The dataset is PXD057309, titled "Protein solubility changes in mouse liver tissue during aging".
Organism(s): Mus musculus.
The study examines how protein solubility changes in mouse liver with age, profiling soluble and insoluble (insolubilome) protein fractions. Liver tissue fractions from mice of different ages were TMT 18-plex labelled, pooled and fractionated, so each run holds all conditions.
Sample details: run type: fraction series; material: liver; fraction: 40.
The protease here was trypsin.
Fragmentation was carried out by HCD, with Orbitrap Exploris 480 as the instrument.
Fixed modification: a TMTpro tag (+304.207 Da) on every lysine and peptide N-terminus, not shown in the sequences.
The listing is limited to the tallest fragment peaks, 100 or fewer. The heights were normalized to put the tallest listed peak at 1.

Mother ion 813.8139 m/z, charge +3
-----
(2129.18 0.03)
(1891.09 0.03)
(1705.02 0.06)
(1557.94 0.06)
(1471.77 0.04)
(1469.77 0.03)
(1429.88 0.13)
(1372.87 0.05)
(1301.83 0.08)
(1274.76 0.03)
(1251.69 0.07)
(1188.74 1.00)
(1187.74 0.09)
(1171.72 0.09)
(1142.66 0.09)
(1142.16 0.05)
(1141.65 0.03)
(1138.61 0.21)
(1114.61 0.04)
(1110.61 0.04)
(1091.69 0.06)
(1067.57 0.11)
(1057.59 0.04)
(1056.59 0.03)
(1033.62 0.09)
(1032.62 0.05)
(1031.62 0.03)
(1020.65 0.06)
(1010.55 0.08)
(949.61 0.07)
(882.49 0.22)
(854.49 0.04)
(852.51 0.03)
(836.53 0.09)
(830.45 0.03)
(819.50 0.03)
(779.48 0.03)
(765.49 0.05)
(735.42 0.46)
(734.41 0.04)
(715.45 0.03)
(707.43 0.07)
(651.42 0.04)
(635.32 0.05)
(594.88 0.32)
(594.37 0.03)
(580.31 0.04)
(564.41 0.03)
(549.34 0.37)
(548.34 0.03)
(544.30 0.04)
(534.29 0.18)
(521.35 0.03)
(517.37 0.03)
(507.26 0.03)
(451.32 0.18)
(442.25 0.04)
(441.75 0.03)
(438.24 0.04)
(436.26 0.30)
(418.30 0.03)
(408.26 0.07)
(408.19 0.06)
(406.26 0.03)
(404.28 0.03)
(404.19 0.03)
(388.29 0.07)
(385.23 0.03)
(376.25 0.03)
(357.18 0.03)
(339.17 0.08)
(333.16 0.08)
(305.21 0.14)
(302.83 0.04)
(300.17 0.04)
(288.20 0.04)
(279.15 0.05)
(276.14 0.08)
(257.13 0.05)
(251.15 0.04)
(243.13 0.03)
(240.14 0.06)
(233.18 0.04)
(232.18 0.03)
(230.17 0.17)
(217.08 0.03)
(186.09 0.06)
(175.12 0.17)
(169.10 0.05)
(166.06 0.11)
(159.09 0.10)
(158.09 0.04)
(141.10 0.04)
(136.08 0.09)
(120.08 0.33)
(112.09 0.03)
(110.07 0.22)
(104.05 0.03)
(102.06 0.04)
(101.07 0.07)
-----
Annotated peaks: 175.12 -> y1 +R; 765.49 -> y4 +SAK; 836.53 -> y5 +A; 949.61 -> y6 +I; 1020.65 -> y7 +A; 1091.69 -> y8 +A; 1188.74 -> y9 +P; 594.88 -> y9++; 1301.83 -> y10 +I; 651.42 -> y10++; 1372.87 -> y11 +A; 1429.88 -> y12 +G; 715.45 -> y12++; 1557.94 -> y13 +Q; 779.48 -> y13++; 1705.02 -> y14 +F; 1891.09 -> y15 +W; 436.26 -> b1 +M; 549.34 -> b2 +L; 735.42 -> b3 +W; 882.49 -> b4 +F; 1010.55 -> b5 +Q; 1067.57 -> b6 +G; 1138.61 -> b7 +A; 1251.69 -> b8 +I; 158.09 -> y1-NH3; 819.50 -> y5-NH3; 1171.72 -> y9-NH3; 408.26 -> a1; 521.35 -> a2; 707.43 -> a3; 854.49 -> a4; 1110.61 -> a7; 141.10 -> int(PA-CO); 169.10 -> int(PA); 186.09 -> int(QG); 240.14 -> int(PAA); 257.13 -> int(QGA); 276.14 -> int(FQ); 300.17 -> int(LW); 333.16 -> int(FQG); 404.19 -> int(FQGA); 101.07 -> Imm-Q; 104.05 -> Imm-M; 112.09 -> Imm-R-NH3; 120.08 -> Imm-F; 159.09 -> Imm-W; 305.21 -> tag ion
Sequence: MLWFQGAIPAAIASAKR
Probability correct: 0.99
Molecular formula: C101[13C]14H185N25[15N]4O26S; Theoretical neutral mass: 2438.4117 Da; Share of listed intensity explained: 67%; Backbone bonds with an ion: 14 of 16; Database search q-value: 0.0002; Protein: UBX domain-containing protein 4 (Ubxn4, Q8VCH8)